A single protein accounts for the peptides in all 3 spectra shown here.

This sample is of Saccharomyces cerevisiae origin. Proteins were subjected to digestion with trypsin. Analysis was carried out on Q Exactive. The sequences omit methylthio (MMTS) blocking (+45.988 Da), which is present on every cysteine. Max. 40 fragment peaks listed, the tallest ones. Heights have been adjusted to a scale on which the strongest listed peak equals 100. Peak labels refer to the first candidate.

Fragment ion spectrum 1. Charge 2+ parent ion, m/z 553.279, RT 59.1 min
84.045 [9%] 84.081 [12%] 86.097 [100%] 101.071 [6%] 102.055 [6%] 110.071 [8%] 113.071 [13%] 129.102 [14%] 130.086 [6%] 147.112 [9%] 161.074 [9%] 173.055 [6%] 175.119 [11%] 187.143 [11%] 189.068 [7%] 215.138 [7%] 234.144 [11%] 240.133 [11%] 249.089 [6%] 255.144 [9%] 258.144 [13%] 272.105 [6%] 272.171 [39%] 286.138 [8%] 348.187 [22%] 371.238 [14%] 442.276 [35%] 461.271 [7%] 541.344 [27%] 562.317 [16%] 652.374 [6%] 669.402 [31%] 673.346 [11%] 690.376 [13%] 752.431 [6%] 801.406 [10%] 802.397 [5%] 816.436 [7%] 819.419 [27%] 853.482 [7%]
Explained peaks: 84.05 = immonium Q-NH3, 101.07 = immonium Q, 161.07 = a2, 175.12 = y1, 189.07 = b2, 255.14 = y2-NH3, 272.11 = b3-H2O, 272.17 = y2, 371.24 = y3, 442.28 = y4, 541.34 = y5, 652.37 = y6-NH3, 669.40 = y6, 816.44 = y7, 853.48 = y8-CH4SO
Candidate sequences:
#1 GMTM[Oxidation]QVAVPR (very strong)

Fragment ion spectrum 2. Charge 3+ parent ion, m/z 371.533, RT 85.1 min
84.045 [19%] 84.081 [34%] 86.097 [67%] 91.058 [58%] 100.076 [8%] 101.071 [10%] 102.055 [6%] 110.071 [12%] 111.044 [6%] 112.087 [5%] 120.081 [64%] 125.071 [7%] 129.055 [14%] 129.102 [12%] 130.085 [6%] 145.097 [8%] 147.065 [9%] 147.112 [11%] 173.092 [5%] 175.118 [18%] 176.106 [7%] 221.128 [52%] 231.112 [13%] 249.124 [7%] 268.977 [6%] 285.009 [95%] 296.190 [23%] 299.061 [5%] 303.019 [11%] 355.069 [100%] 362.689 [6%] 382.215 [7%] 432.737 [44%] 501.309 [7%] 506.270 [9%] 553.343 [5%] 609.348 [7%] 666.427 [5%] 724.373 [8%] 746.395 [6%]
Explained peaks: 86.10 = immonium L/I, 112.09 = immonium R-NH3, 120.08 = immonium F, 175.12 = y1, 221.13 = a2, 231.11 = b2-H2O, 249.12 = b2, 296.19 = y4++, 382.22 = y6++, 432.74 = y7++, 506.27 = y8++, 746.40 = y6-NH3
Candidate sequences:
#1 TFTGDFLRR (very strong)

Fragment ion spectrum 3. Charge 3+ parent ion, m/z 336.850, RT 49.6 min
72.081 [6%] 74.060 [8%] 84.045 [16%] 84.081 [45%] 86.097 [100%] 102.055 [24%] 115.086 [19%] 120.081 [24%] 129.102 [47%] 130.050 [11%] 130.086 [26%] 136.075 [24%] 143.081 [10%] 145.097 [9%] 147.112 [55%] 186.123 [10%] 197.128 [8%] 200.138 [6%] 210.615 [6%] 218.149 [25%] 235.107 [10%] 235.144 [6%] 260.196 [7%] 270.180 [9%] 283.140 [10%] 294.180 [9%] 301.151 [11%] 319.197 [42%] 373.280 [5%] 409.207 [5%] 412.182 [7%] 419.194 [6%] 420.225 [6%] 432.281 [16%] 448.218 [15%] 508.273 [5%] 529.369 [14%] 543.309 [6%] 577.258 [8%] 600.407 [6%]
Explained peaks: 74.06 = y1++, 84.05 = immonium E-H2O, 84.08 = immonium K-NH3, 86.10 = immonium L/I, 102.06 = immonium E, 120.08 = immonium F, 129.10 = y1-H2O, 130.09 = y1-NH3, 147.11 = y1, 186.12 = b2, 200.14 = y2-H2O, 218.15 = y2, 283.14 = b3-H2O, 301.15 = b3, 319.20 = y3, 420.23 = a4, 432.28 = y4, 448.22 = b4, 543.31 = y5-H2O, 577.26 = b5
Candidate sequences:
#1 GKDFEITAK (very strong)

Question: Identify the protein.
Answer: Fatty acid synthase subunit beta (FAS1, P07149).